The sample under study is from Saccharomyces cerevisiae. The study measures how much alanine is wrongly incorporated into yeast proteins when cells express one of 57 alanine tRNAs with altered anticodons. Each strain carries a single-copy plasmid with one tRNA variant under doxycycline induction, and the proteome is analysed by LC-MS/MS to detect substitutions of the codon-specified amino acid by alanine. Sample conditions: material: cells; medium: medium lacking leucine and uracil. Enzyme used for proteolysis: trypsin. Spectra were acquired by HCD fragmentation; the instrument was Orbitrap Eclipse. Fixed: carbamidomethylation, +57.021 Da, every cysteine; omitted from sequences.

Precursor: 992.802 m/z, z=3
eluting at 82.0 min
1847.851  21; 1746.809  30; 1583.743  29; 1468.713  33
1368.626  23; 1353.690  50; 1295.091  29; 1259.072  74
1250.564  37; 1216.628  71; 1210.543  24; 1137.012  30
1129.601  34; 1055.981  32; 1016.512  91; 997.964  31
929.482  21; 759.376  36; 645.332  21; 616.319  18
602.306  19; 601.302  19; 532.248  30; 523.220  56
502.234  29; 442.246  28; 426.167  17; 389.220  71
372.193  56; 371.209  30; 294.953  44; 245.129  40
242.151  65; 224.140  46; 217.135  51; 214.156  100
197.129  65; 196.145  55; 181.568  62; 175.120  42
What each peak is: a2 214.16; y8 1016.51; y20²⁺ 1259.07; y10 1216.63; b3 389.22; b2 242.15; b3-NH3 372.19; internal PFYD 523.22; internal PF-CO 217.14; y11 1353.69; b2-H2O 224.14; y1 175.12; internal PF 245.13; y20-NH3²⁺ 1250.56; y6 759.38; y9 1129.60; y12 1468.71; y16²⁺ 997.96; y4 532.25; b3-H2O 371.21; y18²⁺ 1137.01; y14 1746.81; y13 1583.74; b4-H2O 442.25; y19²⁺ 1210.54; y15 1847.85; y5 645.33; y7 929.48; internal FYD 426.17
Potential peptides:
#1 QLFAPFYDFTYDDHSISK[Acetyl]NLQNDR - 0.99
Mods: acetylation on K18
Theoretical neutral mass: 2975.3726 Da
Intensity explained: 76%
Backbone bonds with an ion: 19 of 23
Protein: Cytoplasmic 60S subunit biogenesis factor REH1 (REH1, Q06709)
Location: 273-296
Protein's organism: Saccharomyces cerevisiae